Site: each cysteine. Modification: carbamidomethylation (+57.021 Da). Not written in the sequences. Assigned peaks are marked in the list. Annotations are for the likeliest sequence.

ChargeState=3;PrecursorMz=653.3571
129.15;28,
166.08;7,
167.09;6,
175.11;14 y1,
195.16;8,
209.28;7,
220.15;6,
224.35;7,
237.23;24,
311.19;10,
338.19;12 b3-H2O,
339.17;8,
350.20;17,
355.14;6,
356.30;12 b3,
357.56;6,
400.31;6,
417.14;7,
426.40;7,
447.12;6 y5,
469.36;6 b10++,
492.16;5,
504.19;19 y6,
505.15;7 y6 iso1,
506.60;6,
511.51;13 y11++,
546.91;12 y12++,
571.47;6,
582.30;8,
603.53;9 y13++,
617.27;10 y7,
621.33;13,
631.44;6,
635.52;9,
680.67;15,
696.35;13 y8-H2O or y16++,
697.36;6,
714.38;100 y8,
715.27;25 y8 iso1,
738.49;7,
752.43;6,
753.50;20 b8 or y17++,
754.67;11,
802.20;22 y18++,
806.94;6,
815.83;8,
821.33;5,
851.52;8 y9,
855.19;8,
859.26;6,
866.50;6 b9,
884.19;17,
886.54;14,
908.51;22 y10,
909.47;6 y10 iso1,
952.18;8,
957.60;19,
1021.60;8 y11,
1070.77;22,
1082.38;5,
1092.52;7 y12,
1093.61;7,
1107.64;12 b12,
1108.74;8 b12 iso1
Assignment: KLNPN[Deamidated]GGAIALGHPLGGSGAR
Confidence in the match: 75%
Neutral mass: 1957.049 Da

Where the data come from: Sampled organism(s): Mycolicibacterium smegmatis. Recorded for this sample: material: whole cells; medium: Middlebrook 7H9; time: mid-exponential phase (OD600 0.8); genotype: wild type. Proteolytic enzyme: trypsin. Data acquired on Orbitrap Fusion. Fragment m/z values are accurate only to about 0.5.